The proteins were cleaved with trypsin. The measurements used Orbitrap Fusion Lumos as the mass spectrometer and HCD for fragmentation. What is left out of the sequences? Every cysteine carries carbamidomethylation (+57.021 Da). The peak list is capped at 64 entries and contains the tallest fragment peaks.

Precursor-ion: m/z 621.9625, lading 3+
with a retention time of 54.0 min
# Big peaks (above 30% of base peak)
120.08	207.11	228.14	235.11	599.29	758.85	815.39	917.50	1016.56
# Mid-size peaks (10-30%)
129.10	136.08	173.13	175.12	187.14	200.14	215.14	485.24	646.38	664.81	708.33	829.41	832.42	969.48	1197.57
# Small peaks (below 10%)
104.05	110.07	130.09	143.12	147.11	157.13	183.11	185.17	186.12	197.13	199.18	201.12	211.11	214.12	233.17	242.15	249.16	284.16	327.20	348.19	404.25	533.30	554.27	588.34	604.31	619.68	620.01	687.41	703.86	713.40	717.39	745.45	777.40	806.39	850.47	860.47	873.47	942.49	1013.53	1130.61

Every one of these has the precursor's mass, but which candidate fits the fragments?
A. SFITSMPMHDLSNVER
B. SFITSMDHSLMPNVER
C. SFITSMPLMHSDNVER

The answer is SFITSMPMHDLSNVER, option A. The matched b and y ions number 14 for A, 9 for B and 9 for C.

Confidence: 99%
Assignments: 104.05 -> immonium M, 110.07 -> immonium H, 120.08 -> immonium F, 173.13 -> int LS-28, 175.12 -> y1, 183.11 -> int LS-18, 186.12 -> int NV-28, 187.14 -> int IT-28, 197.13 -> int IT-18, 201.12 -> int LS, 207.11 -> a2, 214.12 -> int NV, 215.14 -> int IT, 235.11 -> b2, 348.19 -> b3, 485.24 -> y8(2+), 599.29 -> y10(2+), 604.31 -> y5, 664.81 -> y11(2+), 708.33 -> y12(2+), 717.39 -> y6, 758.85 -> y13(2+), 806.39 -> y14-18(2+), 815.39 -> y14(2+), 832.42 -> y7, 969.48 -> y8, 1197.57 -> y10